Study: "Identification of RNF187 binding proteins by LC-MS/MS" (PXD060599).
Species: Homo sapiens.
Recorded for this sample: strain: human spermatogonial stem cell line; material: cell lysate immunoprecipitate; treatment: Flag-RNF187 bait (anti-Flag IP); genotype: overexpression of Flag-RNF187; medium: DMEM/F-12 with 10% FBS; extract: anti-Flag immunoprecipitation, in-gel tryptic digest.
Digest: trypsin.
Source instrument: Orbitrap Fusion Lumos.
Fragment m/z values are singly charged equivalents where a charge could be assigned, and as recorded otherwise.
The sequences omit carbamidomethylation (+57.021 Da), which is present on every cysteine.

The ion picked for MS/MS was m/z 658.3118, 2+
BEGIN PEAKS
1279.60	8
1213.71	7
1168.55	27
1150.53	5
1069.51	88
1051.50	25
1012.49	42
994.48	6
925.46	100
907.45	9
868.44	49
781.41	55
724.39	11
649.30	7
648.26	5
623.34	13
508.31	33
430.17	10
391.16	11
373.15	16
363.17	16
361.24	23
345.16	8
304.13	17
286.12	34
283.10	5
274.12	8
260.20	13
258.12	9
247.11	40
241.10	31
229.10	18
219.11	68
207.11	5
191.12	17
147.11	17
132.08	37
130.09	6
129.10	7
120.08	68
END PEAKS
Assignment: FSGS(fo)GAGTDFTLK
Probability: 0.80
Runners-up: FS(fo)GSGAGTDFTLK (prob. 0.05)
Positional isomers that this scan does not fully resolve.
Assigned peaks for the first candidate: imm(F) at 120.08, y1-H2O at 129.10, y1-NH3 at 130.09, y1 at 147.11, a2 at 207.11, y2 at 260.20, b3-H2O at 274.12, y3 at 361.24, y4 at 508.31, y5 at 623.34, p-H2O++ at 649.30, y6 at 724.39, y7 at 781.41, y12-H2O at 1150.53, y12 at 1168.55